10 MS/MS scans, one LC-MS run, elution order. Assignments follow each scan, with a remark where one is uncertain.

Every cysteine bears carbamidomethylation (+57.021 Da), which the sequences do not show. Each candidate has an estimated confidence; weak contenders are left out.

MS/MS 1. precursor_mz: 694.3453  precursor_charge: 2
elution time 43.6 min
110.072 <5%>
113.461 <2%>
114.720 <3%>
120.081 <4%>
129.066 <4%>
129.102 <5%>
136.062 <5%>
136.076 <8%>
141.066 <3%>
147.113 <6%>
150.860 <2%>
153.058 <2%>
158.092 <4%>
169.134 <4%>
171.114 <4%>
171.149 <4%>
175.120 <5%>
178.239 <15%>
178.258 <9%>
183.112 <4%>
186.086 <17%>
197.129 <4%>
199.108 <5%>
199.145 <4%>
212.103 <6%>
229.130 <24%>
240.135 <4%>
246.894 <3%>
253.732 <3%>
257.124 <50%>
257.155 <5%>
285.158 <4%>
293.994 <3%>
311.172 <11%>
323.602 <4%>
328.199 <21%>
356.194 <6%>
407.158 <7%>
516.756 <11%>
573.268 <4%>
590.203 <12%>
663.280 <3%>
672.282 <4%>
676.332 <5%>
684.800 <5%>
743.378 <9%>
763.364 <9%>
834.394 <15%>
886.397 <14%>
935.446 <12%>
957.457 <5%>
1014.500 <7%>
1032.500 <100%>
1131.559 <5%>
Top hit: AGGAVPTAYDQID(-h2o)K (weak); AGGAVPTAYD(-h2o)QIDK (weak)
Positional isomers that this scan does not fully resolve.
Peak assignments (best match): 1032.500 = y9+ | 257.124 = b4+ | 229.130 = a4+ | 328.199 = a5+ | 186.086 = b3+ | 834.394 = y7+ | 935.446 = y8+ | 516.756 = y9++ | 763.364 = y6+ | 136.076 = immonium Y | 1014.500 = y9-H2O+ | 407.158 = int YDQ | 356.194 = b5+ | 147.113 = y1+ | 1131.559 = y10+ | 129.102 = y1-H2O+ | 199.108 = int PT | 171.114 = int AV | 169.134 = int VP-CO | 158.092 = a3+ | 285.158 = int GGAV | 197.129 = int VP | 129.066 = b2+

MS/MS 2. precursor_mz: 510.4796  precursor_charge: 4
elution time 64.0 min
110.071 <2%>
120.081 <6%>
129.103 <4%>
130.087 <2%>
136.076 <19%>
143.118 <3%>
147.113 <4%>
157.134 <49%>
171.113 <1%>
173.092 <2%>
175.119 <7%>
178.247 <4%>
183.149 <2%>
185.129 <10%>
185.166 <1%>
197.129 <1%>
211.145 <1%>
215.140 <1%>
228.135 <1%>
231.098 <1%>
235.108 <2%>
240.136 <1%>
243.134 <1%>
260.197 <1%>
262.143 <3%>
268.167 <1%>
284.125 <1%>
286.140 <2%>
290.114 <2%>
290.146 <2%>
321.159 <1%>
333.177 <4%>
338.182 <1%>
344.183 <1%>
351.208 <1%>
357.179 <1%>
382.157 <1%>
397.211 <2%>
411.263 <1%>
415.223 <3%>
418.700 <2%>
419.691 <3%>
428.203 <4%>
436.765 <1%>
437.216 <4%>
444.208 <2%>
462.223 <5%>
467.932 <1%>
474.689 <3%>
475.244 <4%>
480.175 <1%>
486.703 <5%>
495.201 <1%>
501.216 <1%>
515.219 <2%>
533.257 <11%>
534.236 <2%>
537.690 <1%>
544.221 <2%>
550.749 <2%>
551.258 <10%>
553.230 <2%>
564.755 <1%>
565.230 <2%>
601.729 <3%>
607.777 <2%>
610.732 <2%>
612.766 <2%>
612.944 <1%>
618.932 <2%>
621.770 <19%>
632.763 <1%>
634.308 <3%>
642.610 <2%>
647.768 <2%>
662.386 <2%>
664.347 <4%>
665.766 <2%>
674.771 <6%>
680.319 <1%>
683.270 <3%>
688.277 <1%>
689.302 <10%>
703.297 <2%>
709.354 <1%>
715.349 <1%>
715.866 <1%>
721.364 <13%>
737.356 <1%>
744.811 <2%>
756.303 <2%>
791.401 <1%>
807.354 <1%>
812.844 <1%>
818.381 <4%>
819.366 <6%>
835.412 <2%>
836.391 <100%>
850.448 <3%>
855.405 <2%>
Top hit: IATEIYGADGVNYTAEADK with a calcium ion in place of two protons (+37.947 Da) (unlocalised) (strong)
Peak assignments: 157.134 = a2+ | 136.076 = immonium Y | 533.257 = y5+ | 185.129 = b2+ | 674.771 = y13++ | 462.223 = y4+ | 333.177 = y3+ | 147.113 = y1+ | 129.103 = y1-H2O+ | 634.308 = y6+ | 262.143 = y2+ | 601.729 = y11-H2O++ | 415.223 = b4+ | 756.303 = y14++ | 444.208 = y4-H2O+ | 130.087 = y1-NH3+ | 665.766 = y13-H2O++ | 397.211 = b4-H2O+ | 268.167 = b3-H2O+ | 812.844 = y15++ | 344.183 = int TEI

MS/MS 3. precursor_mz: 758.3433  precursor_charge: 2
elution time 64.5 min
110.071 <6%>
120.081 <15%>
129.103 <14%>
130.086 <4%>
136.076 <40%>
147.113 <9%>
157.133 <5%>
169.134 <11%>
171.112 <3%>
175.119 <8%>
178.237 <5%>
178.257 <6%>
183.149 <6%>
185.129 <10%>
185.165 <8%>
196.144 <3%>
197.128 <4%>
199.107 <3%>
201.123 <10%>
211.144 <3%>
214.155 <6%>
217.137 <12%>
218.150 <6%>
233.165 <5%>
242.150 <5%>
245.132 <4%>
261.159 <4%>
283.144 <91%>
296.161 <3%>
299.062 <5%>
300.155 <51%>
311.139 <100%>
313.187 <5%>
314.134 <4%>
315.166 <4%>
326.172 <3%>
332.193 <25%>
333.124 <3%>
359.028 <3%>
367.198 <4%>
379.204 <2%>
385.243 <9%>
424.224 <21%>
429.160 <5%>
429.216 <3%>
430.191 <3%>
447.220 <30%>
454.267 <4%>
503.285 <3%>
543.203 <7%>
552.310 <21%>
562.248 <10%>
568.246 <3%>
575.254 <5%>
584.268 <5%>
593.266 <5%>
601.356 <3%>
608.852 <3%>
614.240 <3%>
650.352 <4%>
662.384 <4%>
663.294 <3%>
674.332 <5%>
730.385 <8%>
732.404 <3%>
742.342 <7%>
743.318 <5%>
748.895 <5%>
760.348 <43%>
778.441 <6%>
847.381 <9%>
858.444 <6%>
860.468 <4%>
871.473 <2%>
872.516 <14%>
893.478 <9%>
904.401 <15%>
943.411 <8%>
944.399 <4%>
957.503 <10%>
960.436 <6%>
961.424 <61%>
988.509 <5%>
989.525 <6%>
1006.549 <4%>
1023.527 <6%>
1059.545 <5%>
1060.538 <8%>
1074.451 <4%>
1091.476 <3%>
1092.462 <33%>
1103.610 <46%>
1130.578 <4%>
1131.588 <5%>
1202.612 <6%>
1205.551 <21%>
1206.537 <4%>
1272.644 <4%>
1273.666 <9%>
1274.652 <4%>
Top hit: YFLMGGSPTDN(deam)NAK (very strong)
Precursor mass error: +0.6 ppm | Bond coverage: 12 of 13 | Protein match: D-xylose-binding periplasmic protein (Moth_2022, Q2RGX1) | Order taken from the database: Y1-F2
Peak assignments: 311.139 = b2+ | 283.144 = a2+ | 961.424 = y10+ | 760.348 = y7+ | 136.076 = immonium Y | 1092.462 = y11+ | 447.220 = y4+ | 332.193 = y3+ | 1205.551 = y12+ | 424.224 = b3+ | 120.081 = immonium F | 904.401 = y9+ | 129.103 = y1-H2O+ | 217.137 = int LM-CO | 562.248 = y5+ | 201.123 = y2-NH3+ | 847.381 = y8+ | 147.113 = y1+ | 943.411 = y10-H2O+ | 742.342 = y7-H2O+ | 543.203 = int PTDN(deam)N | 218.150 = y2+ | 743.318 = y7-NH3+ | 233.165 = int FL-CO | 429.160 = int PTDN(deam) | 261.159 = int FL | 245.132 = int LM | 315.166 = y3-NH3+ | 944.399 = y10-NH3+ | 314.134 = int PTD | 1074.451 = y11-H2O+ | 130.086 = y1-NH3+ | 430.191 = y4-NH3+ | 199.107 = int PT | 333.124 = int MGGS | 663.294 = y6+ | 614.240 = int PTDN(deam)NA | 171.112 = int PT-CO

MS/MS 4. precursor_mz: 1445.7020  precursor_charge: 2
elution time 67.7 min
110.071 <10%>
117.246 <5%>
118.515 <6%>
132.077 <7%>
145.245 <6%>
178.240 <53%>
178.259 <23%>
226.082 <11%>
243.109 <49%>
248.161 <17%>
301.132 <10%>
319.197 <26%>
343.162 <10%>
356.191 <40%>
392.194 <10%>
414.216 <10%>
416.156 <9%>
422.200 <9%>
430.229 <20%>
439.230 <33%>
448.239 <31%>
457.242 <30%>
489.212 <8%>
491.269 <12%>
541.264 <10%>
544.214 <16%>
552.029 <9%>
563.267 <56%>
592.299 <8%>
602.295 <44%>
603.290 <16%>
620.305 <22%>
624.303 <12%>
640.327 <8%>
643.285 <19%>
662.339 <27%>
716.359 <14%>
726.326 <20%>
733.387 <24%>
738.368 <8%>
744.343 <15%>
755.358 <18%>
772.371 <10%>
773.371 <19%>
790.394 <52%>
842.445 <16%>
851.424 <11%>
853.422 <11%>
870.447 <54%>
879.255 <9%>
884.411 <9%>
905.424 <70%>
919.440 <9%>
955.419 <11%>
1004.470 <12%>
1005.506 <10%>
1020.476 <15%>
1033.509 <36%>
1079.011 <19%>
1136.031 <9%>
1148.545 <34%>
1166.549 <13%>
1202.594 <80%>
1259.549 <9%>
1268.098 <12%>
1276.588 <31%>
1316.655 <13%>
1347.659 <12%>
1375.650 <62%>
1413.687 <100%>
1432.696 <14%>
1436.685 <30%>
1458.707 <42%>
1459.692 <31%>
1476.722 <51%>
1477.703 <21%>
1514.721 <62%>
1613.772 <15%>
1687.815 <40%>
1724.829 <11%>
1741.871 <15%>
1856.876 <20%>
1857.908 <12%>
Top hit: NQITYIHYDQVTPNPTVDQVDEATK via the M+1 peak (very strong)
Bond coverage: 21 of 24 | Order taken from the database: N1-Q2, P15-T16, T24-K25
Peak assignments: 1413.687 = y13+ | 1202.594 = y11+ | 905.424 = y8+ | 1375.650 = b11+ | 1514.721 = y14+ | 563.267 = y5+ | 870.447 = b7+ | 790.394 = y7+ | 1476.722 = b12+ | 243.109 = b2+ | 602.295 = b5-H2O+ | 1458.707 = b12-H2O+ | 1687.815 = b14+ | 356.191 = b3+ | 1033.509 = b8+ | 1148.545 = b9+ | 439.230 = b4-H2O+ | 1276.588 = b10+ | 448.239 = y4+ | 1459.692 = b12-NH3+ | 457.242 = b4+ | 1436.685 = precursor-NH3++ | 662.339 = y6+ | 319.197 = y3+ | 733.387 = b6+ | 620.305 = b5+ | 1856.876 = y17+ | 430.229 = y4-H2O+ | 773.371 = y7-NH3+ | 1079.011 = y19++ | 248.161 = y2+ | 544.214 = int HYDQ | 1741.871 = y16+ | 1613.772 = y15+ | 716.359 = b6-NH3+ | 1316.655 = y12+ | 1004.470 = y9+ | 624.303 = int PNPTVD | 1724.829 = y16-NH3+ | 226.082 = b2-NH3+ | 853.422 = b7-NH3+ | 110.071 = immonium H | 301.132 = int HY | 541.264 = int PTVDQ | 772.371 = y7-H2O+ | 414.216 = int YIH | 343.162 = int DQV | 884.411 = b15-NH3++ | 416.156 = int HYD | 1259.549 = b10-NH3+ | 640.327 = int PTVDQV

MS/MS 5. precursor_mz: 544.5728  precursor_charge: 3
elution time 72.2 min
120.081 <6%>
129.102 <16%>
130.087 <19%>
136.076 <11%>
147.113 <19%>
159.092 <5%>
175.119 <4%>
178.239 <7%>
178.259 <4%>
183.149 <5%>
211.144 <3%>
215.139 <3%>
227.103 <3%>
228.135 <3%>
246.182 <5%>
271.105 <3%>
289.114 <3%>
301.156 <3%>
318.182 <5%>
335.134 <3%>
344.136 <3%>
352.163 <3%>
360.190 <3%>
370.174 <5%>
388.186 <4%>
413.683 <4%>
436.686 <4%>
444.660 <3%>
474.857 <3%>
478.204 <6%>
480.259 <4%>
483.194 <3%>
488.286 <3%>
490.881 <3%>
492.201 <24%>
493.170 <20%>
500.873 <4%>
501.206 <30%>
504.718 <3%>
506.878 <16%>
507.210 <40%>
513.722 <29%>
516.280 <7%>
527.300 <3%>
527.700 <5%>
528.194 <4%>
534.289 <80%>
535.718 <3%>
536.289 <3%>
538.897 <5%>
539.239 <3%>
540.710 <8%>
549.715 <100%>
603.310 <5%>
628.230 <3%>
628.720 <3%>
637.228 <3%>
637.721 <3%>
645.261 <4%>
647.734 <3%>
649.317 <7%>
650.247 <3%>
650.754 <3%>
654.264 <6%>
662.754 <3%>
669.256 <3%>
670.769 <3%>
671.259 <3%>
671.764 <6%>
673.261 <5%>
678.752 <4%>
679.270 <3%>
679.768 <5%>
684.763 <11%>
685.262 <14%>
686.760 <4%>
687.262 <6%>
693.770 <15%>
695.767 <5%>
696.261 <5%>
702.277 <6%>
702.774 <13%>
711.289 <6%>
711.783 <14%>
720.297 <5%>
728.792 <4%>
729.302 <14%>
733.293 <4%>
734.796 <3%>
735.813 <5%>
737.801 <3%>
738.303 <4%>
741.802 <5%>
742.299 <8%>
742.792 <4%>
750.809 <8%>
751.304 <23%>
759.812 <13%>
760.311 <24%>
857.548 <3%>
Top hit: LPNGFTWEDGSGSVK and a calcium ion in place of two protons (+37.947 Da), position not fixed by the fragments (strong)
Protein match: Copper amine oxidase-like protein (Moth_2343, Q2RG10)
Peak assignments: 534.289 = y6+ | 751.304 = y14-NH3++ | 130.087 = y1-NH3+ | 147.113 = y1+ | 506.878 = y14+++ | 129.102 = y1-H2O+ | 702.774 = y13-NH3++ | 759.812 = y14++ | 750.809 = y14-H2O++ | 516.280 = y6-H2O+ | 120.081 = immonium F | 687.262 = y7+ | 711.289 = y13++ | 654.264 = y12++ | 702.277 = y13-H2O++ | 183.149 = a2+ | 159.092 = immonium W | 246.182 = y2+ | 538.897 = precursor-NH3+++ | 645.261 = y12-H2O++ | 344.136 = y7++ | 211.144 = b2+ | 669.256 = y7-H2O+ | 335.134 = y7-H2O++ | 289.114 = int GSGS

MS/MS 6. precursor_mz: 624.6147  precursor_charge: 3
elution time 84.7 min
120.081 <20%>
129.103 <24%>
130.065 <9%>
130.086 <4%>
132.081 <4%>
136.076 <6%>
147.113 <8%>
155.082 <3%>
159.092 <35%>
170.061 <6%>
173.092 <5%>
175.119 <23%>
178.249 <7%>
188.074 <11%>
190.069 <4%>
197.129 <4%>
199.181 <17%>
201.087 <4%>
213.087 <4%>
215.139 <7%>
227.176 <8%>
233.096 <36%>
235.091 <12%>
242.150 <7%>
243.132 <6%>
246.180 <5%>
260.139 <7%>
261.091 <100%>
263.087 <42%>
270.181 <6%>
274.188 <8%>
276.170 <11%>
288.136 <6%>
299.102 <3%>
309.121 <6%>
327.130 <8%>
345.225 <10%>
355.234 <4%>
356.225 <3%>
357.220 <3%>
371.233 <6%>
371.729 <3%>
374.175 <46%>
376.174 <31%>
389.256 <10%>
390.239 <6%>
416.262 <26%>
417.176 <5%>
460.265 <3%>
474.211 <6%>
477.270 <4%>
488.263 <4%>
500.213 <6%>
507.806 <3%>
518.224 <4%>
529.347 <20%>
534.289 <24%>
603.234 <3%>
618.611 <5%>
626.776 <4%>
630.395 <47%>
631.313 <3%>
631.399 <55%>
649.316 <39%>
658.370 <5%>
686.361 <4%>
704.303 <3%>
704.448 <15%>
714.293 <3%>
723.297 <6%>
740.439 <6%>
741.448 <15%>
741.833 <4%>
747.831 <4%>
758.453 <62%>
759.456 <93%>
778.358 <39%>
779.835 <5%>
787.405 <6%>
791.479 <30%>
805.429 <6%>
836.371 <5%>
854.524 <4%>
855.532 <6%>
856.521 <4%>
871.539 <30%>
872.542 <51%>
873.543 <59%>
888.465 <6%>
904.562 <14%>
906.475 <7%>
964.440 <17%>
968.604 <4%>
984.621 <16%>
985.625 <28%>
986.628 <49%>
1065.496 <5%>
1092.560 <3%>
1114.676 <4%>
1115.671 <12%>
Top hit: unassigned

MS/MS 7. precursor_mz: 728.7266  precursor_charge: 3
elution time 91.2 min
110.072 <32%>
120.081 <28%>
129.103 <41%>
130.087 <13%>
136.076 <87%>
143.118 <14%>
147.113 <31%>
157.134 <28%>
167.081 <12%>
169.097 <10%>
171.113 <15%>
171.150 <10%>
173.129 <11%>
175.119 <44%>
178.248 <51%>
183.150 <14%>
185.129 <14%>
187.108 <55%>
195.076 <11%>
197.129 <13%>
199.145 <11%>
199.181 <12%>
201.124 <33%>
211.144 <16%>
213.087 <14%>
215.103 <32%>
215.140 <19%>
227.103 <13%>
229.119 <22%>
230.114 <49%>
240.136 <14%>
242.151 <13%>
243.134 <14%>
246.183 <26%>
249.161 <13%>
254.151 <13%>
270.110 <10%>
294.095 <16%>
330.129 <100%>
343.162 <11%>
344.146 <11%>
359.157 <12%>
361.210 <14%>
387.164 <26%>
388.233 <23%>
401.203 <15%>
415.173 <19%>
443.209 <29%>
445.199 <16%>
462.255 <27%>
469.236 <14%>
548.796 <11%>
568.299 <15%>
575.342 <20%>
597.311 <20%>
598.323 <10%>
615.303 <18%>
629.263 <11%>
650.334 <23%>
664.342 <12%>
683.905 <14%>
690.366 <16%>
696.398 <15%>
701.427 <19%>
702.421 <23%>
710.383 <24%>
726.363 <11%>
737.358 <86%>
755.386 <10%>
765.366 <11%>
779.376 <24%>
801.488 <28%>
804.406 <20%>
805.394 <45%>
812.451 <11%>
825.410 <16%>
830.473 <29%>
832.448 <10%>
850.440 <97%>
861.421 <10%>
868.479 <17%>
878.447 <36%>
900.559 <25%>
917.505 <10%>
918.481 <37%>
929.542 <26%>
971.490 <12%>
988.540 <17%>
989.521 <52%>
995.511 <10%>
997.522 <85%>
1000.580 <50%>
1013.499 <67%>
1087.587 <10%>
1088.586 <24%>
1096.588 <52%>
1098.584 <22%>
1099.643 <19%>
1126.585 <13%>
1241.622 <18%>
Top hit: ASLEKPELEVVAIN(deam)DITDVK (very strong)
Precursor mass error: +0.3 ppm | Bond coverage: 14 of 19 | Order taken from the database: A1-E4, K5-E7
Peak assignments: 997.522 = b9+ | 1096.588 = b10+ | 989.521 = y9+ | 805.394 = y7+ | 129.103 = y1-H2O+ | 918.481 = y8+ | 147.113 = y1+ | 462.255 = y4+ | 246.183 = y2+ | 1088.586 = y10+ | 650.334 = y12-NH3++ | 575.342 = y5+ | 868.479 = b8+ | 690.366 = y6+ | 568.299 = int PELEV | 401.203 = b4+ | 361.210 = y3+ | 130.087 = y1-NH3+ | 254.151 = b3-H2O+ | 548.796 = b10++ | 344.146 = int IN(deam)D | 755.386 = b7+ | 598.323 = b11++

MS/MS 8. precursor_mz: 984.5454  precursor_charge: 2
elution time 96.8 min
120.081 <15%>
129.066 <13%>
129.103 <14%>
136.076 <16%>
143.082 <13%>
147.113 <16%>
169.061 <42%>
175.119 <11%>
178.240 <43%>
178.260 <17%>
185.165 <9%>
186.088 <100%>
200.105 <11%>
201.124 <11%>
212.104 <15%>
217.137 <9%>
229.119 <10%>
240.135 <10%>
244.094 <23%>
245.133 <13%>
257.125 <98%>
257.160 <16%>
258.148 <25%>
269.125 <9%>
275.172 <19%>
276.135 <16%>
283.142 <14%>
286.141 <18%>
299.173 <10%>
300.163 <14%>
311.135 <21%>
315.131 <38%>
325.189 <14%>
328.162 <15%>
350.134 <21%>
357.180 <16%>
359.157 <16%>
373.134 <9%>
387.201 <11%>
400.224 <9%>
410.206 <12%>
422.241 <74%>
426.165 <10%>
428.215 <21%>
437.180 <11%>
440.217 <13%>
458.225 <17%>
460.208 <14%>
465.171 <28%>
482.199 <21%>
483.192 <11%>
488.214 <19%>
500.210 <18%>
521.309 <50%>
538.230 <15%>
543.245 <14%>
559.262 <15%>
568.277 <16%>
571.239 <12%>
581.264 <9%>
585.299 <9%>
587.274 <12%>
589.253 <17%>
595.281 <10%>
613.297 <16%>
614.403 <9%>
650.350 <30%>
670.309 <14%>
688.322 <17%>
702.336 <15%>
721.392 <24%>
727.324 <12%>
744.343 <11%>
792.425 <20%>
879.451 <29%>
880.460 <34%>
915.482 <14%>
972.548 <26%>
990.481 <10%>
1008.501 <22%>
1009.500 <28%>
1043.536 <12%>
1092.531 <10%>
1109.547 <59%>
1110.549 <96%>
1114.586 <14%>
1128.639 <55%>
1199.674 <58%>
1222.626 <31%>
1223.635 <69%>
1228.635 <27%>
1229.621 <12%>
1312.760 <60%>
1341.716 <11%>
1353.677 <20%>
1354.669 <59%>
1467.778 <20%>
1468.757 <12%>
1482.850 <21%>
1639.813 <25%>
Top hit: AAN(deam)DLGIIAGVTTNPSLIAR (moderate)
Peak assignments: 1312.760 = y13+ | 1199.674 = y12+ | 1128.639 = y11+ | 879.451 = b10-H2O+ | 972.548 = y9+ | 543.245 = b6+ | 143.082 = b2+ | 175.119 = y1+ | 373.134 = b4+

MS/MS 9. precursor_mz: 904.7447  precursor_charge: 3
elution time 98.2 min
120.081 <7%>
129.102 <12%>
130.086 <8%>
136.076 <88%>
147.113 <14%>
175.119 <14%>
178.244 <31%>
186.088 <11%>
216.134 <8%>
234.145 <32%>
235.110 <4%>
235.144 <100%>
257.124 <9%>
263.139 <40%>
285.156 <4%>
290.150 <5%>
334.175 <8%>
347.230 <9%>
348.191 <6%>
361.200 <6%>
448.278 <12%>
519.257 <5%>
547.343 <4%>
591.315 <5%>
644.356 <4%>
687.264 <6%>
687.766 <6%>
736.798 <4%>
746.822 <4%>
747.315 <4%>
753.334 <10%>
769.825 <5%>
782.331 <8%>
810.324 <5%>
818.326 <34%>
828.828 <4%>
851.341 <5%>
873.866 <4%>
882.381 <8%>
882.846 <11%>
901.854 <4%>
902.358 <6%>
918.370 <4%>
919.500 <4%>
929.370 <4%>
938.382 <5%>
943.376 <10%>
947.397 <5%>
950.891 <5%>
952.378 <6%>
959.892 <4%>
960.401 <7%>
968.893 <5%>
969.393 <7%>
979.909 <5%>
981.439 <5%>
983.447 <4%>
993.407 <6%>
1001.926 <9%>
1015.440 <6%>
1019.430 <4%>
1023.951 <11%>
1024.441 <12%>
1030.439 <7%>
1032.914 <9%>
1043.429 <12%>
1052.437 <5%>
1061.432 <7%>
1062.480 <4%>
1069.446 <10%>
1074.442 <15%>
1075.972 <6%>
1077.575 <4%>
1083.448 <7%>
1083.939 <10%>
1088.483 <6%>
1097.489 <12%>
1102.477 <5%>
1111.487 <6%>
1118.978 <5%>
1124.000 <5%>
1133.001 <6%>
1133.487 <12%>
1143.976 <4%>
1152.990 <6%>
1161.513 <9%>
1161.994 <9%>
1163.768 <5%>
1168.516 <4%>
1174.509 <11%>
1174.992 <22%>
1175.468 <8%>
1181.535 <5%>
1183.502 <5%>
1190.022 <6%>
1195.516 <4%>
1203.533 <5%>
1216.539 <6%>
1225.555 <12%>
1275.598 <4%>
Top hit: YVANAFGYYNVGYDEATQTVTISK with a potassium ion in place of a proton (+37.956 Da) (unlocalised) (weak)
Peak assignments: 235.144 = a2+ | 136.076 = immonium Y | 263.139 = b2+ | 234.145 = y2+ | 147.113 = y1+ | 1225.555 = y22++ | 1097.489 = y19++ | 129.102 = y1-H2O+ | 448.278 = y4+ | 186.088 = int AN | 1023.951 = y18++ | 257.124 = int ANA | 347.230 = y3+ | 334.175 = b3+ | 216.134 = y2-H2O+ | 130.086 = y1-NH3+ | 120.081 = immonium F | 1133.001 = y20++ | 1216.539 = y22-H2O++ | 1190.022 = y21++ | 1015.440 = y18-NH3++ | 1088.483 = y19-H2O++ | 1181.535 = y21-NH3++ | 519.257 = b5+ | 1124.000 = y20-H2O++ | 547.343 = y5+ | 285.156 = int VAN | 1077.575 = y10+

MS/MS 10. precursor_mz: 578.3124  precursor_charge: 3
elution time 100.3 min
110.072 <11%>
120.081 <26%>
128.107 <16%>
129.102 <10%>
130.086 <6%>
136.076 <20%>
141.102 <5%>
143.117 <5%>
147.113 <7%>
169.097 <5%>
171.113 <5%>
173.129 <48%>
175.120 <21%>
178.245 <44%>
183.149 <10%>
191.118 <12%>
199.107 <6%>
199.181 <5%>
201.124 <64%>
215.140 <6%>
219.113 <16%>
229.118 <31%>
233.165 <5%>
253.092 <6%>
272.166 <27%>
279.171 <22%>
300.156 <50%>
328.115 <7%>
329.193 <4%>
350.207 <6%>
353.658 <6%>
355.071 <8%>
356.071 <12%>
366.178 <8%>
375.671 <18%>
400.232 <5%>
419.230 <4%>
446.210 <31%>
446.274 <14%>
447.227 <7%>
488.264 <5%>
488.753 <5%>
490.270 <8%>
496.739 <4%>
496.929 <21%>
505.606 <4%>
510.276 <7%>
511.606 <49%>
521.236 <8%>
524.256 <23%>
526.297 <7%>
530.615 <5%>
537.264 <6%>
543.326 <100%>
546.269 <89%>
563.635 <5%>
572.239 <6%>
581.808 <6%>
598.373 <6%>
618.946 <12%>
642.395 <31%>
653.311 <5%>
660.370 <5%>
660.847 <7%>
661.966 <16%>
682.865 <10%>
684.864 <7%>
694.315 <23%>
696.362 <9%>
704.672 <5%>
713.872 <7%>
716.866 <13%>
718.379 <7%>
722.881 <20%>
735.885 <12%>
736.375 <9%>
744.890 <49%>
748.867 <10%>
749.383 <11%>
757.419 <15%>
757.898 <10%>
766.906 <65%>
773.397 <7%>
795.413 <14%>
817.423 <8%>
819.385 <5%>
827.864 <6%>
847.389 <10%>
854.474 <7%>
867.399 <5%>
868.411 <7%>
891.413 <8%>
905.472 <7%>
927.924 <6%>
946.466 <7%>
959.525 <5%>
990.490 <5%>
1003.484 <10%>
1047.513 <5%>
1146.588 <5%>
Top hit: VTPATLEIIDVPGLTR plus a potassium ion in place of a proton (+37.956 Da), site not determined (strong)
Peak assignments: 543.326 = y5+ | 766.906 = y14++ | 201.124 = b2+ | 511.606 = y14+++ | 173.129 = a2+ | 642.395 = y6+ | 272.166 = y5++ | 175.120 = y1+ | 757.419 = y7+ | 446.274 = y4+ | 682.865 = y12++ | 757.898 = y14-H2O++ | 817.423 = y15++ | 718.379 = y13++ | 526.297 = y5-NH3+

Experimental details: Sample organism: Moorella thermoacetica ATCC 39073. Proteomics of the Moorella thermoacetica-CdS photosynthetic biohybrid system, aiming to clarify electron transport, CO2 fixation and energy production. The sample: strain: ATCC 39073. Digestion was done with trypsin. Instrument used: Orbitrap Fusion Lumos. Fragmentation used: HCD.